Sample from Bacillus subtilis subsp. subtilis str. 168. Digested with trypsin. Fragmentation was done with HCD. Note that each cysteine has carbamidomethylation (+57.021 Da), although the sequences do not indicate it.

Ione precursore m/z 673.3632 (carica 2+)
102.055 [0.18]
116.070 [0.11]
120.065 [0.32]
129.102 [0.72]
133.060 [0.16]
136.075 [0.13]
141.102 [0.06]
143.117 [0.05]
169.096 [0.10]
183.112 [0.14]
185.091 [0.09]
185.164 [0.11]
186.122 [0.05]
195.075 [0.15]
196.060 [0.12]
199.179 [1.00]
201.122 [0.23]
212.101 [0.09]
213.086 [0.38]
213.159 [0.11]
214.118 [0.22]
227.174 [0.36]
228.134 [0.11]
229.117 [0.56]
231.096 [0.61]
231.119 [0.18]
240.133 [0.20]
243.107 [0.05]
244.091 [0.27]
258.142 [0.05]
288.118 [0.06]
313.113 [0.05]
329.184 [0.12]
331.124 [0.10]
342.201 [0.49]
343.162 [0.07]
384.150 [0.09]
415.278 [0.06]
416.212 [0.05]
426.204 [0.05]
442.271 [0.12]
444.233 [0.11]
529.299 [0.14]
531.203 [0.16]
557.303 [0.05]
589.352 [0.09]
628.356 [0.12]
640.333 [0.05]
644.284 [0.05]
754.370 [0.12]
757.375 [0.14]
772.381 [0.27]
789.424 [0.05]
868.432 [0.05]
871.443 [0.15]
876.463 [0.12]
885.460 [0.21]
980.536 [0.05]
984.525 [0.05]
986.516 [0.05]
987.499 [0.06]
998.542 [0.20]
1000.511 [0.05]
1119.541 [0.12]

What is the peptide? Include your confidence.
* ILDQSAEKIVET - 0.99

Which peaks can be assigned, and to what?
120.065 → y1
589.352 → y5
789.424 → y7
876.463 → y8
1119.541 → y10
227.174 → b2
342.201 → b3
757.375 → b7
885.460 → b8
998.542 → b9
102.055 → y1-H2O
231.096 → y2-H2O
986.516 → y9-H2O
987.499 → y9-NH3
868.432 → b8-NH3
980.536 → b9-H2O
199.179 → a2
288.118 → int SAE
313.113 → int DQS-H2O
331.124 → int DQS
416.212 → int SAEK

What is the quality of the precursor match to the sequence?
The deviation from the calculated m/z of 673.3641 is -1.3 ppm.

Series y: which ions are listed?
y1, y5, y7, y8 and y10.